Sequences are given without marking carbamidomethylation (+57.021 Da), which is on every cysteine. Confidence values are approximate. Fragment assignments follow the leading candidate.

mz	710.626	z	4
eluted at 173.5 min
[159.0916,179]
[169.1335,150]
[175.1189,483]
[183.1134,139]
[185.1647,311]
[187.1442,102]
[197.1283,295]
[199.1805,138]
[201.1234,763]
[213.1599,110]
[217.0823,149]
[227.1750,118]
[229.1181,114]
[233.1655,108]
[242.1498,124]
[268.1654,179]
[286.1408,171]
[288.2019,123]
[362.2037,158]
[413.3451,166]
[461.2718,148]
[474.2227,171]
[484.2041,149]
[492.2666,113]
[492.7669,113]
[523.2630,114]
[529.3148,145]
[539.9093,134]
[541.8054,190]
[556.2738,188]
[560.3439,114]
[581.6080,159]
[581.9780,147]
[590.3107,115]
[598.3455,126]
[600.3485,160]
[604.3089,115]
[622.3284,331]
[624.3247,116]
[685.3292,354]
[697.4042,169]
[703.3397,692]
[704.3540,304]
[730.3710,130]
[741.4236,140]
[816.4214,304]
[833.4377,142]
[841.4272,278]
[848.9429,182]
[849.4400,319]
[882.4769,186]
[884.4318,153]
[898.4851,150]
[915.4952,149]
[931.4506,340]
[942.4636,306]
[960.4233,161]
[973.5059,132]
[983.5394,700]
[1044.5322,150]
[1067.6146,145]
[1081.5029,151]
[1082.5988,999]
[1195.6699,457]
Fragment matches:
1082.5988 y10
201.1234 a2
983.5394 y9
1195.6699 y11
931.4506 b10
622.3284 b7-H2O
849.4400 y16++ isotope
541.8054 y10++
882.4769 y8
848.9429 y16++
268.1654 internal PVA
286.1408 internal DGL
697.4042 y6
362.2037 y3
1044.5322 b11
898.4851 y17++
461.2718 y4
598.3455 y11++
229.1181 b2
560.3439 y5
492.2666 y9++
492.7669 y9++ isotope
Matches:
1. EVPVASGSGFIVSEDGLIVTNAHVVTNK | fairly high
Formula: C125H203N33O42 | Calculated mass: 2838.4763 Da | Share of listed intensity explained: 44% | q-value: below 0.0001 | From protein: Serine protease HTRA1 (Htra1, Q9R118) | Order not fixed by the main ion series: E1-V2, P3-F10, S13-L17, N21-A22, T26-K28

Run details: The biological material was derived from Mus musculus. The sample: strain: conditionally immortalized mouse podocyte line; material: differentiated podocytes (cultured cells); treatment: dasatinib; dose: 2 µM; time: 1 h treatment; extract: phosphotyrosine immunoprecipitation, in-gel trypsin digest. Proteins were proteolysed with trypsin. The peptides were measured on Q Exactive.